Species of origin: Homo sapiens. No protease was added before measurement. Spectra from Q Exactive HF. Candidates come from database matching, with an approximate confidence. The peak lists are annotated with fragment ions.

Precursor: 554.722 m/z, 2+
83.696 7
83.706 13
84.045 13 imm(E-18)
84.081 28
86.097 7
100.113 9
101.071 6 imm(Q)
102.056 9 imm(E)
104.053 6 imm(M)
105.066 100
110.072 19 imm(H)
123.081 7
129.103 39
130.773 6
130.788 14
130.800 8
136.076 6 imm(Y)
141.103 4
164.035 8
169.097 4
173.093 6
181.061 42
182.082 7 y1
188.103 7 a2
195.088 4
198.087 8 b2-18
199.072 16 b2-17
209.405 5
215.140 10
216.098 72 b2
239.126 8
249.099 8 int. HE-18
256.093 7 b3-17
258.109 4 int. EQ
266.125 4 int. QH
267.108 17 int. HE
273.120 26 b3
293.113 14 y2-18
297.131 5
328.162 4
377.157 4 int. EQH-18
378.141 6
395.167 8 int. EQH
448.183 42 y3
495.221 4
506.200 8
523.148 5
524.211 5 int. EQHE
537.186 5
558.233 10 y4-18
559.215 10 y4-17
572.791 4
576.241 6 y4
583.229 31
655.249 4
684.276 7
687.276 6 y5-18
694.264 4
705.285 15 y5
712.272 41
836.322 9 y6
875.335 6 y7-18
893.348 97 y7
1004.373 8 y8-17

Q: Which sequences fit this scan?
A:
1. SQGMEQHEY	0.99

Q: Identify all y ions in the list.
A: y1, y3, y4, y5, y6 and y7.

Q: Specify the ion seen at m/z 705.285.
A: Ion: y5. m/z: 705.285. Corresponds to the last 5 residues (EQHEY), charge 1+.

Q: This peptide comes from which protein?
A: Ragulator complex protein LAMTOR1 (LAMTOR1, Q6IAA8), residues 73 to 81.